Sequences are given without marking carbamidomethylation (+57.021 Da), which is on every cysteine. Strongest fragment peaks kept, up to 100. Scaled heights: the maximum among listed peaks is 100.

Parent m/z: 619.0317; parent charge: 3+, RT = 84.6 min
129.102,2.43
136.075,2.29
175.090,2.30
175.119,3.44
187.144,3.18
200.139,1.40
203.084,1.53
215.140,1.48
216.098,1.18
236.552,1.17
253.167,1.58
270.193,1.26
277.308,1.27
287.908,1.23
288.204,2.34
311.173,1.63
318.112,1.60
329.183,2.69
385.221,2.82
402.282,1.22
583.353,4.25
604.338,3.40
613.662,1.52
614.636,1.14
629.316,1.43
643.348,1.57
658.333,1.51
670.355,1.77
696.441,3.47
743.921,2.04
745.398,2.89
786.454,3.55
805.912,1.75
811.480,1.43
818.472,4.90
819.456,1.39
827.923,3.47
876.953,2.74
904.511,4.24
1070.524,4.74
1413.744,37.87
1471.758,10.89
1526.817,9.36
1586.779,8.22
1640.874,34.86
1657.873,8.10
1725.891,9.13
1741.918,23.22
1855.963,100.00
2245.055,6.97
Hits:
1. RIDVVINQVTISDVRK 0.90
Modified residues: none
Calculated monoisotopic mass: 1854.0687 Da
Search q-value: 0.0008
Order not shown by the fragments: R1-I2, N7-V9, T10-I11, S12-D13, V14-K16
What each peak is:
| m/z | ion |
|---|---|
| 129.102 | y1-18 |
| 253.167 | b2-17 |
| 270.193 | b2 |
| 385.221 | b3 |
| 402.282 | y3 |
| 583.353 | b5 |
| 604.338 | y5 |
| 696.441 | b6 |
| 818.472 | y7 |

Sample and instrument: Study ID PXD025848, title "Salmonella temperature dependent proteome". Sample: Salmonella enterica subsp. enterica serovar Typhimurium str. 14028S. Experimental condition: strain: 14028s (NCTC 12023); genotype: wild type; material: whole cell lysate; treatment: growth temperature 20 °C; medium: LB medium. Digestion of the proteins employed trypsin. Data acquired on Q Exactive.